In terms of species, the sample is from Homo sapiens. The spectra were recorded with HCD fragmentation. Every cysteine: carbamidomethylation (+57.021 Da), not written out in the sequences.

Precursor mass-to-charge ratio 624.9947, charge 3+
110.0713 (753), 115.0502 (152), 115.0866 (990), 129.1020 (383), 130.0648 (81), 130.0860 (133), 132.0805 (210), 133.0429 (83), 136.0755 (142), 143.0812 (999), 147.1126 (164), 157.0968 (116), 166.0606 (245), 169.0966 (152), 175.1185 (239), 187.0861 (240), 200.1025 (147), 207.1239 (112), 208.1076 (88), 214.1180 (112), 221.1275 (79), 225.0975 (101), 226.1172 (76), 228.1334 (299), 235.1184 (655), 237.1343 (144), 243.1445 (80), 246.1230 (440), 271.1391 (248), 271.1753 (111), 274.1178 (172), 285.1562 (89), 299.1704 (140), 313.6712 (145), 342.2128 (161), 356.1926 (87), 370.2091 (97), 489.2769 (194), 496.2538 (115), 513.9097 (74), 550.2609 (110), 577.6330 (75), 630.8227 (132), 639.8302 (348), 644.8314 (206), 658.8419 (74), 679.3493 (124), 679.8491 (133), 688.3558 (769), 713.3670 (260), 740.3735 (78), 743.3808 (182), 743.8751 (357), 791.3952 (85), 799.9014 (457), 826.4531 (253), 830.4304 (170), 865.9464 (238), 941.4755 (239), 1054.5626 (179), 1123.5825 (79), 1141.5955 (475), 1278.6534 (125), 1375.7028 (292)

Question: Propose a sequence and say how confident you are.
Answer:
1) AAAGVQPHSLDLSHNSLR - confident, 99%

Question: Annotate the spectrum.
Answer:
b2: 143.0812
a2: 115.0866
y12²⁺: 688.3558
immonium H: 110.0713
PH internal: 235.1184
y10: 1141.5955
GV-CO internal: 129.1020
y13-NH3²⁺: 743.8751
y11²⁺: 639.8302
VQ internal: 228.1334
y12: 1375.7028
y6: 713.3670
y7: 826.4531
b4: 271.1391
y8: 941.4755
y1: 175.1185
y16²⁺: 865.9464
y4: 489.2769
y13-H2O²⁺: 743.3808
y9: 1054.5626
y15²⁺: 830.4304
a5: 342.2128
AAG internal: 200.1025
y5²⁺: 313.6712
AAGV internal: 299.1704
y12-NH3²⁺: 679.8491
y11-H2O²⁺: 630.8227
y11: 1278.6534
y12-H2O²⁺: 679.3493
GV internal: 157.0968
b3: 214.1180
PH-CO internal: 207.1239
y2-NH3: 271.1753
PHSLD internal: 550.2609
HS internal: 225.0975
b5: 370.2091
GVQ internal: 285.1562
AGVQ internal: 356.1926
a4: 243.1445
y10-H2O: 1123.5825
QP internal: 226.1172
y16³⁺: 577.6330